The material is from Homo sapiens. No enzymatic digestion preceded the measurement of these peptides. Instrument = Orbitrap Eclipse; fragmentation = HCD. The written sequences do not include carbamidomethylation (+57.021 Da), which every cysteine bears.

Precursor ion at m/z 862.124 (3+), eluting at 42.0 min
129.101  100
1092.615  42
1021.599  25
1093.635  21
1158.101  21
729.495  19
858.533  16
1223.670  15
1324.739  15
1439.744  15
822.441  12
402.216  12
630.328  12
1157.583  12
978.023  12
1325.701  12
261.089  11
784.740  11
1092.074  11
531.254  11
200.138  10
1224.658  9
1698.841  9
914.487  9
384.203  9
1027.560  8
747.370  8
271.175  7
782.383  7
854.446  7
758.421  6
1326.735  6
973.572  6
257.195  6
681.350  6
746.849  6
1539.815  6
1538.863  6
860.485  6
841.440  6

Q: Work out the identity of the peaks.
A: 729.495 is y_6 | 858.533 is y_7 | 1021.599 is y_8 | 1223.670 is y_10 | 1324.739 is y_11 | 1439.744 is y_12 | 1698.841 is y_14 | 978.023 is y_16(2+) | 1027.560 is y_17(2+) | 1092.074 is y_18(2+) | 1157.583 is y_19(2+) | 271.175 is b_3 | 402.216 is b_4 | 531.254 is b_5 | 630.328 is b_6 | 758.421 is b_7 | 681.350 is b_12(2+) | 782.383 is b_14(2+) | 384.203 is b_4-H2O | 1224.658 is b_21-NH3(2+) | 200.138 is int. AK | 257.195 is int. KK | 261.089 is int. ME

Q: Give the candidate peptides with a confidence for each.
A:
1. AAKMEVKKCVDTMAYEKRVLIT, secure, 99%

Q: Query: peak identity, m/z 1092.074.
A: That peak, m/z 1092.074, is y_18(2+): the last 18 residues (EVKKCVDTMAYEKRVLIT), charge 2+.

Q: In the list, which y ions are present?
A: y6, y7, y8, y10, y11, y12, y14, y16, y17, y18 and y19.